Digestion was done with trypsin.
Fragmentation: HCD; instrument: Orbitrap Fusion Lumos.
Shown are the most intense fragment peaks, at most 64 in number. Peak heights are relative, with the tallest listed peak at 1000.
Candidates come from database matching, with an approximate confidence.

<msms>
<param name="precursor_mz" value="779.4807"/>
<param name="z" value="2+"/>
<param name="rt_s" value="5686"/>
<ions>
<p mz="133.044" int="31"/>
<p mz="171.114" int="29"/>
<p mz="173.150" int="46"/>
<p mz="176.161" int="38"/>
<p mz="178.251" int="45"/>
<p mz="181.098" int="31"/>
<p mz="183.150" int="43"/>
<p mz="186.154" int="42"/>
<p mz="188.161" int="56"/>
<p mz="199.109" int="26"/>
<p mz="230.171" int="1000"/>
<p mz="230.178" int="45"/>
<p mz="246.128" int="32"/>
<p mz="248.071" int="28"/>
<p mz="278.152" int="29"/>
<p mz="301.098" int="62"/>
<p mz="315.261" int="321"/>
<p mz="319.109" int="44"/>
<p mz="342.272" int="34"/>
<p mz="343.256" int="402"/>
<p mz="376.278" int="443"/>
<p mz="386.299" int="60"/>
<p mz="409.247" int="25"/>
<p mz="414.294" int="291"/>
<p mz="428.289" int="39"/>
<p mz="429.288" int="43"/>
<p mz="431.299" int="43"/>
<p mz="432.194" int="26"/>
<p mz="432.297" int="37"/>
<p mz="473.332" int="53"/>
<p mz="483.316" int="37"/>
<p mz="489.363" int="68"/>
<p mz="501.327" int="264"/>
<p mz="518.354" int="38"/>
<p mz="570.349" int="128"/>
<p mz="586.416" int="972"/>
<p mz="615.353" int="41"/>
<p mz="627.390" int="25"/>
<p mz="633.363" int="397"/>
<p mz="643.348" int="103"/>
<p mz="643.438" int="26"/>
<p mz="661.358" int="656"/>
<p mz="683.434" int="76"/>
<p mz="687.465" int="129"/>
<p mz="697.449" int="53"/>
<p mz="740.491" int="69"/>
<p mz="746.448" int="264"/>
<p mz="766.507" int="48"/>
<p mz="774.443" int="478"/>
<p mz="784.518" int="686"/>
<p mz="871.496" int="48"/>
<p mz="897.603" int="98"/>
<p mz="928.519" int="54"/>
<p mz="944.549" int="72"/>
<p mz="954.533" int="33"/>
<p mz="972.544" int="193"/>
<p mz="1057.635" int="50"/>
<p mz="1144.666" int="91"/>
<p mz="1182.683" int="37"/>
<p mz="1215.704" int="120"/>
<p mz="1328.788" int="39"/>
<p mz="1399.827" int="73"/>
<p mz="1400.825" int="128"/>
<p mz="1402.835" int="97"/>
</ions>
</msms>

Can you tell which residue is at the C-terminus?
Lysine, written K.

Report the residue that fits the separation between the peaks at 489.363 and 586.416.
Here the gap is 97.053, a match for proline (P) with its residue mass of 97.053.

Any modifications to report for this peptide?
Yes. The peptide carries the following: a TMT 6/10/11-plex tag on the N-terminus, carbamidomethylation on C4 and a TMT 6/10/11-plex tag on K10.

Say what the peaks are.
133.04 = immonium C(cam), 171.11 = int(PT-CO), 181.10 = int(PT-H2O), 199.11 = int(PT), 230.17 = whole tag, 248.07 = int(SC(+57.02)), 301.10 = int(ASC(+57.02)-H2O), 315.26 = a1, 319.11 = int(ASC(+57.02)), 343.26 = b1, 376.28 = y1, 386.30 = a2, 409.25 = int(LPTP), 414.29 = b2, 432.19 = int(ASC(+57.02)L), 473.33 = a3, 483.32 = b3-H2O, 489.36 = y2, 501.33 = b3, 586.42 = y3, 633.36 = a4, 643.35 = b4-H2O, 661.36 = b4, 687.47 = y4, 746.45 = a5, 766.51 = y5-H2O, 774.44 = b5, 784.52 = y5, 871.50 = b6, 897.60 = y6, 944.55 = a7, 954.53 = b7-H2O, 972.54 = b7, 1057.64 = y7, 1144.67 = y8, 1182.68 = b9, 1215.70 = y9

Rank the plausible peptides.
(+229.16)-IASC(+57.02)LPTPLK(+229.16)
Assignment confidence: 99%

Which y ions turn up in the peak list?
y1, y2, y3, y4, y5, y6, y7, y8 and y9.